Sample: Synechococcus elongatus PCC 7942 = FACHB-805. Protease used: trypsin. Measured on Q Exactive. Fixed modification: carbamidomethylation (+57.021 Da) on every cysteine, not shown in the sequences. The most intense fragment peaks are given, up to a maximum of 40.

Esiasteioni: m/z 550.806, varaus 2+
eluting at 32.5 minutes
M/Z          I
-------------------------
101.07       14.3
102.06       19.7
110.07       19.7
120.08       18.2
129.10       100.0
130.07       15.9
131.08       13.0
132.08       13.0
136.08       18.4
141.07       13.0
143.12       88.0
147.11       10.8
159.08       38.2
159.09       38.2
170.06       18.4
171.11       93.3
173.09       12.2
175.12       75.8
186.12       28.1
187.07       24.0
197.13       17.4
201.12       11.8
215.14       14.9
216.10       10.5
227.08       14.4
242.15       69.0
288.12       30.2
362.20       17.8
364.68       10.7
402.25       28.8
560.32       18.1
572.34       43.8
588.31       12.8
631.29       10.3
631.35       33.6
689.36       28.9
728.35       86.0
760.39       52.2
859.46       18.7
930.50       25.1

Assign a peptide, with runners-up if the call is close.
AVAVATADLNR (0.99)

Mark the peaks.
a2 (143.12); internal-AD-CO (159.08); b2 (171.11); internal-AT (173.09); y1 (175.12); internal-AD (187.07); b3 (242.15); internal-TAD (288.12); y3 (402.25); y5 (588.31); y6 (689.36); y7 (760.39); y8 (859.46); y9 (930.50)

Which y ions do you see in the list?
y1, y3, y5, y6, y7, y8 and y9.